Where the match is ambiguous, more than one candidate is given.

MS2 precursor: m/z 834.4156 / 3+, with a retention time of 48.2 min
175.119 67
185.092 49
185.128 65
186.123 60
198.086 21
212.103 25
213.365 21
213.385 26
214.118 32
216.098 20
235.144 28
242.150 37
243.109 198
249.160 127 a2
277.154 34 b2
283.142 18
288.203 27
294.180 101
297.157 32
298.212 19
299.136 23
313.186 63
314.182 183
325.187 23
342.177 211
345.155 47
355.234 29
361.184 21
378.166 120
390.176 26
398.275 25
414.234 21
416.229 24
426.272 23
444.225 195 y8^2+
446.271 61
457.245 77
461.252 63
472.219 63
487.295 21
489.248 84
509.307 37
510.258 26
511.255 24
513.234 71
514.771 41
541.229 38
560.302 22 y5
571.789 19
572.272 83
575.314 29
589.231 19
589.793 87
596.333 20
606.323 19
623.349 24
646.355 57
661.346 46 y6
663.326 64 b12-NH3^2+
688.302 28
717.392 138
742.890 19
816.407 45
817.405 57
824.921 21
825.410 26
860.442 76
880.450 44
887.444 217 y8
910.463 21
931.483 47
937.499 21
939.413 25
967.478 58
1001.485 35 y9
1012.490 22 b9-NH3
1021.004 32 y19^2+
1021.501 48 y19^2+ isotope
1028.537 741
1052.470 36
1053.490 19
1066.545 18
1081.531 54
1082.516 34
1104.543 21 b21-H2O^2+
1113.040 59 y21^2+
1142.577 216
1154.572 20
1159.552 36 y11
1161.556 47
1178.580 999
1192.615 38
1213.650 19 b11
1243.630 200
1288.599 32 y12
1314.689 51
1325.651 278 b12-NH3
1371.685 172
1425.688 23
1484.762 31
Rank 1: YLPSPIDKDAIEGTNPETGQVEK, 90%
Elemental formula: C109H173N27O40 | Monoisotopic mass: 2500.2333 Da | Backbone bonds with an ion: 8 of 22 | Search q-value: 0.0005 | Stretches of unproven order: Y1-L2, P3-S4, P5-I11, G13-T14, P16-E17, G19-K23

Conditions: Sample from Maribacter sp. MAR_2009_72. Sample conditions: strain: MAR_2009_72 (DSM 29384); material: cells; medium: HaHa_100V with 0.3 g/L casamino acids; treatment: galactose; dose: 2 g/L; time: harvest at OD600 0.25. The proteins were cleaved with trypsin. Instrument: Q Exactive HF; fragmentation: HCD.